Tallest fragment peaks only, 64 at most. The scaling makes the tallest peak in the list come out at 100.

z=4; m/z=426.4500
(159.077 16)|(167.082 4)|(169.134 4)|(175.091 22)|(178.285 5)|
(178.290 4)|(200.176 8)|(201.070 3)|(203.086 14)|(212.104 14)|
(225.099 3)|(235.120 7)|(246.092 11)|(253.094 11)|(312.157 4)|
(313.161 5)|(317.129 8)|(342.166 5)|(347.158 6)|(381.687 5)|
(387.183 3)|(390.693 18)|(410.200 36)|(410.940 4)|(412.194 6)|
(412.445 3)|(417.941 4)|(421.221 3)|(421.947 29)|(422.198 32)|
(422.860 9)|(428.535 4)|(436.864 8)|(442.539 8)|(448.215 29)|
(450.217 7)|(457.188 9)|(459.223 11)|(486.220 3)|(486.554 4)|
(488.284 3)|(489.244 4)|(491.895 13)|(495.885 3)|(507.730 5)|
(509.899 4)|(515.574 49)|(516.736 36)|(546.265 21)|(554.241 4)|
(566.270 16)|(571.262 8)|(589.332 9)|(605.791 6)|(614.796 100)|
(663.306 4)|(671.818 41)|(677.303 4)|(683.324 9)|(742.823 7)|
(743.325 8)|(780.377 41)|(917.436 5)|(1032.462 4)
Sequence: GTAMNPVDHPHGGGE[+14.0157]GR [likely, 80%] or anything else [long shot, 20%]
Observed mass: 1701.771 Da
Fragment assignments:
489.244	y5
546.265	y6
683.324	y7
342.166	y7++
780.377	y8
390.693	y8++
917.436	y9
459.223	y9++
1032.462	y10
516.736	y10++
566.270	y11++
614.796	y12++
410.200	y12+++
671.818	y13++
448.215	y13+++
491.895	y14+++
515.574	y15+++
412.194	y16++++
159.077	b2
381.687	y8-H2O++
450.217	y9-H2O++
507.730	y10-H2O++
605.791	y12-H2O++
663.306	y13-NH3++
212.104	b3-H2O
457.188	b5-H2O
554.241	b6-H2O
421.947	prec-H2O++++
175.091	AM-CO internal
203.086	AM internal
225.099	DH-CO internal
235.120	HP internal
246.092	MN internal
253.094	DH internal
312.157	PVD internal
317.129	AMN internal
412.445	y16++++ isotope
422.198	prec-H2O++++ isotope

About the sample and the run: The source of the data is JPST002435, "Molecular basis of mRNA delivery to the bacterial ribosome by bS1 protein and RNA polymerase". Organism(s): Escherichia coli. Conditions of this sample: fraction: peptide SEC fraction 11. Cleaved with trypsin. Tandem mass spectra were obtained on Orbitrap Fusion Lumos by means of HCD fragmentation.